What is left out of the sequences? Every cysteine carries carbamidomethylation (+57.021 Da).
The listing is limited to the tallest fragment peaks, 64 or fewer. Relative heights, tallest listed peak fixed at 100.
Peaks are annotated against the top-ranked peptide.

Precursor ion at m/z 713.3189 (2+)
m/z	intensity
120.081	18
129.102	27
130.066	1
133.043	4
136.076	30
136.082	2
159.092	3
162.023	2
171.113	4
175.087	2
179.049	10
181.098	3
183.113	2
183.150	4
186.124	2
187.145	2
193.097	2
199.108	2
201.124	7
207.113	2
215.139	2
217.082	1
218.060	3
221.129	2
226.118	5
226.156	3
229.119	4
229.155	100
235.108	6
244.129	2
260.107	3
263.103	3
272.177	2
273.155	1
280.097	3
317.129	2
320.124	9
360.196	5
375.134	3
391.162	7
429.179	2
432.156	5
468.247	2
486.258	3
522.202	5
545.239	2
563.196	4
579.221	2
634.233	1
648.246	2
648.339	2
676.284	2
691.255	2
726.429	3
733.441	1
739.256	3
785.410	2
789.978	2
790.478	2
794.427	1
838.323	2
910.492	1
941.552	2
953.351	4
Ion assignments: 229.155 (y2 +PL); 360.196 (y3 +M); 263.103 (b2 +DF); 320.124 (b3 +G); 391.162 (b4 +A); 522.202 (b5 +M); 579.221 (b6 +G); 739.256 (b7 +C); 838.323 (b8 +V); 953.351 (b9 +D); 235.108 (a2); 201.124 (internal DI-CO); 218.060 (internal GC); 229.119 (internal DI); 260.107 (internal CV); 317.129 (internal GCV); 375.134 (internal CVD); 432.156 (internal GCVD); 120.081 (imm. F); 133.043 (imm. C(cam))
Ranked matches:
  DFGAMGCVDIMPL	fairly confident, 90%
PTMs: only the fixed ones; Molecular formula: C61H96N14O19S3; Calculated monoisotopic mass: 1424.6138 Da; Mass error: +6.6 ppm; Backbone bonds with an ion: 10 of 12; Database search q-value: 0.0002; Order taken from the database: D1-F2, P12-L13

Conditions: Digestion: Asp-N. Mass spectrometer: Orbitrap Exploris 480. Fragmentation method: HCD.